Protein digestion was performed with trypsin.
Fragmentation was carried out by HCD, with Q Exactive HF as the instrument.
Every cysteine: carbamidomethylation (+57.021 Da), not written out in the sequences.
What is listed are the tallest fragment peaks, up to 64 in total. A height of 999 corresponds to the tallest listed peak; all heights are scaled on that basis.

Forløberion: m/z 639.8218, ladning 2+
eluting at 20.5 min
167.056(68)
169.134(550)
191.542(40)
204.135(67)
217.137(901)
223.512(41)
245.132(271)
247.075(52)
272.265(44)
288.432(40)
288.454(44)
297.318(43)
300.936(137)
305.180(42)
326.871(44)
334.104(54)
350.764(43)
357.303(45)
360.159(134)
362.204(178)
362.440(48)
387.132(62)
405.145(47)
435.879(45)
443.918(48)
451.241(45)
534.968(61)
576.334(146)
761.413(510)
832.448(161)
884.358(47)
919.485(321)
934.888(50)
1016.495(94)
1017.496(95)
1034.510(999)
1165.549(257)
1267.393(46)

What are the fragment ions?
204.135 (y2) | 217.137 (a2) | 245.132 (b2) | 247.075 (int(MD)) | 305.180 (y3) | 334.104 (int(MDS)) | 360.159 (b3) | 362.204 (y4) | 405.145 (int(MDSA)) | 451.241 (y9-H2O 2+) | 576.334 (y5) | 761.413 (y7) | 832.448 (y8) | 919.485 (y9) | 1016.495 (y10-H2O) | 1017.496 (y10-NH3) | 1034.510 (y10) | 1165.549 (y11)

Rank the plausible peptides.
IMDSAGQK[+86.0368]GTGK
ID confidence: fairly confident

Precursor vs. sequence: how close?
The m/z should be 639.8216 in theory, so the error is +0.4 ppm.

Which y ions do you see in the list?
y2, y3, y4, y5, y7, y8, y9, y10 and y11.

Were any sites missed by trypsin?
No missed cleavages.